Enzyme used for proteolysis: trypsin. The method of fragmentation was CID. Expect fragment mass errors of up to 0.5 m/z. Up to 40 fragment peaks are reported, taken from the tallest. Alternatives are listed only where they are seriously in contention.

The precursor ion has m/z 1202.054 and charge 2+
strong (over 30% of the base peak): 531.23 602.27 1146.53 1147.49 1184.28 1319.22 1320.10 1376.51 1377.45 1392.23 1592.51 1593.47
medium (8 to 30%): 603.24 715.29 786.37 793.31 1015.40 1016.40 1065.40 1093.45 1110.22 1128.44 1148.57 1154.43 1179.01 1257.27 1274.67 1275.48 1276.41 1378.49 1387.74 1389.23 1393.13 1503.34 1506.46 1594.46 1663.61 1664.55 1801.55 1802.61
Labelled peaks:
m/z 531.23: y5
m/z 602.27: y6 +A
m/z 715.29: y7 +I
m/z 786.37: y8 +A
m/z 1015.40: y10 +ND
m/z 1146.53: y11 +M
m/z 1275.48: y12 +E
m/z 1376.51: y13 +T
m/z 1592.51: y15 +SE
m/z 1663.61: y16 +A
m/z 1801.55: b17
m/z 793.31: b8-H2O
m/z 1128.44: b11 or y11-H2O
m/z 603.24: y6 13C
m/z 1016.40: y10 13C
m/z 1147.49: y11 13C
m/z 1276.41: y12 13C
m/z 1664.55: y16 13C
m/z 1802.61: b17 13C
What it could be:
1. GFGFVTMASETEMNDAIAALDGR | high, 90%
Mods: none
Molecular formula: C102H159N27O36S2
Intensity explained: 47%
Bonds covered: 10 of 22
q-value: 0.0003
Precursor neutral mass: 2402.093 Da
Order taken from the database: G1-M7, S9-E10, N14-D15, A19-R23